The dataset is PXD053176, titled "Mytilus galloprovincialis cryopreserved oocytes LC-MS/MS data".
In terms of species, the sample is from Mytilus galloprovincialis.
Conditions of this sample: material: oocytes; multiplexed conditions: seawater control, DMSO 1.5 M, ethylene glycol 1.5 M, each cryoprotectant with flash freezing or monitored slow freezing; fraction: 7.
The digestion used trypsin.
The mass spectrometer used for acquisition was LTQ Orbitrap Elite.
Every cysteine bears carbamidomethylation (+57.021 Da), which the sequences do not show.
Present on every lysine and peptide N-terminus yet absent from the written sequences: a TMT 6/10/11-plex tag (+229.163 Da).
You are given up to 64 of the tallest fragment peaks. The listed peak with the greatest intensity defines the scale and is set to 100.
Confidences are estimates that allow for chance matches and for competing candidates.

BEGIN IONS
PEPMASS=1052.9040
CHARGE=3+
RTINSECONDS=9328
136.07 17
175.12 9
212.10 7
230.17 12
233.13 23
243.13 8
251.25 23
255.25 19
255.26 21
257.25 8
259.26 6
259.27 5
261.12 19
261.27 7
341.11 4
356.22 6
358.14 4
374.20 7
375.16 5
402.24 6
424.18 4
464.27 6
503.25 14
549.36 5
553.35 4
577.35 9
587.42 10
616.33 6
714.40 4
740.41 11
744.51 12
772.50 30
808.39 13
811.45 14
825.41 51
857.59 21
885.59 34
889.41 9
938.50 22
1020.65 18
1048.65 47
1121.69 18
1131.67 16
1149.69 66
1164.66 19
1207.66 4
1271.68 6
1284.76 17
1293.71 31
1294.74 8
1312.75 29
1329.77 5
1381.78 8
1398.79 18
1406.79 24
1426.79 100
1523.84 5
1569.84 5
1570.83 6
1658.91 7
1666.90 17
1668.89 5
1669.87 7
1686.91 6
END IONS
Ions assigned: y1 175.12, y3 402.24, y7 889.41, b1 587.42, b3 772.50, b4 885.59, b5 1048.65, b6 1149.69, b7 1312.75, b8 1426.79, b9 1523.84, b10 1686.91, y7-CH4SO 825.41, y8-CH4SO 938.50, y10-CH4SO 1164.66, y11-CH4SO 1293.71, y12-CH4SO 1406.79, y13-CH4SO 1569.84, y14-CH4SO 1666.90, b6-H2O 1131.67, b7-H2O 1294.74, b10-H2O 1668.89, b10-NH3 1669.87, a3 744.51, a4 857.59, a5 1020.65, a6 1121.69, a7 1284.76, a10 1658.91, int(NP) 212.10, int(PY-CO) 233.13, int(IE) 243.13, int(PY) 261.12, int(IEI) 356.22, int(PYI) 374.20, int(YNP) 375.16, int(PYIE) 503.25, int(PYIEI) 616.33, imm Y 136.07, whole tag 230.17, y13-CH4SO 13C 1570.83
Possible sequences:
1. KGQLYTYNPYIEIIIPNM(ox)ENIR (prob. 99%)
Modifications: oxidation on M18
Molecular formula: C139[13C]8H232N32[15N]2O40S
Theoretical neutral mass: 3155.7095 Da
Error: -6.1 ppm
Intensity explained: 79%
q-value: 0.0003
Precursor neutral mass: 3155.690 Da